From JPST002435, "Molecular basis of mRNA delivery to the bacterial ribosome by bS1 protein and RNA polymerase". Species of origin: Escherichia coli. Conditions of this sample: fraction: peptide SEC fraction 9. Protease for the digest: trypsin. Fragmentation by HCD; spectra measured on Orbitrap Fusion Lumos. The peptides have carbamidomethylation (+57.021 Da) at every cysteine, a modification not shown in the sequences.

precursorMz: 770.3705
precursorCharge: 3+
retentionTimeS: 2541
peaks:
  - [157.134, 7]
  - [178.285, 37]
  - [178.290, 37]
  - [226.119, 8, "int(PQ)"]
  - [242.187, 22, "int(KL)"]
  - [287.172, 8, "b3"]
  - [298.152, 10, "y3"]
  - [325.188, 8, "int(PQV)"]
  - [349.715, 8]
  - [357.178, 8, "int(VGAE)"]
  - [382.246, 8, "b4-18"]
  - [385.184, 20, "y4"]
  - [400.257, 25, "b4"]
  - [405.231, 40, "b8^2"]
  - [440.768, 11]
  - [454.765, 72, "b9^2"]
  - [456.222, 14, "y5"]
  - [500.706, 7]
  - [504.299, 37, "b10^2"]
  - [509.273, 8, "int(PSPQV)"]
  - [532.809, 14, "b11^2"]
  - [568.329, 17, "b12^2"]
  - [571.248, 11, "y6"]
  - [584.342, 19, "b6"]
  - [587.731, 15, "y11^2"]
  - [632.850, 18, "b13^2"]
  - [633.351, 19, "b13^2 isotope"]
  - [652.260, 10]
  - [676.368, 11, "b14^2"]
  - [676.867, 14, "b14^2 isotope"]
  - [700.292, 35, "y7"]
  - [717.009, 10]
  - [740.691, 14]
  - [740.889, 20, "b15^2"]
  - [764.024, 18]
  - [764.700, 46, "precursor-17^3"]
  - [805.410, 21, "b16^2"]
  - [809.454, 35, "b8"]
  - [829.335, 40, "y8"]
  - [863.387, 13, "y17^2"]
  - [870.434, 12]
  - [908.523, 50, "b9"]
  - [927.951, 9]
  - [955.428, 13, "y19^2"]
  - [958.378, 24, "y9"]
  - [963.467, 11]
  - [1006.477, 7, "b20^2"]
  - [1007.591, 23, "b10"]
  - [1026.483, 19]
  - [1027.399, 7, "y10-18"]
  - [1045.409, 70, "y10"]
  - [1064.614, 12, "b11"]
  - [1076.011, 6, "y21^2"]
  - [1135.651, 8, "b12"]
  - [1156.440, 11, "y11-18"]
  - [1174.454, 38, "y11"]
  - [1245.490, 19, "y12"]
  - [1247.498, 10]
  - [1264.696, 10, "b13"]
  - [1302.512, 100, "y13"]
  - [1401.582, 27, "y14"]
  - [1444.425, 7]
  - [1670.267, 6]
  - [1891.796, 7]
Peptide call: TGKLPSPQVVGAESEEEDASHAA, 0.99
Modifications: none
Chemical formula: C96H153N27O39
Calculated monoisotopic mass: 2308.0819 Da
Share of listed intensity explained: 82%
Cleavages seen: 17 of 22
Protein: Uncharacterized protein YebG (yebG, P0ACZ1)
Protein positions: 74-96
Protein's organism: Escherichia coli
Order not fixed by the main ion series: T1-G2, P5-S6, P7-Q8, H21-A23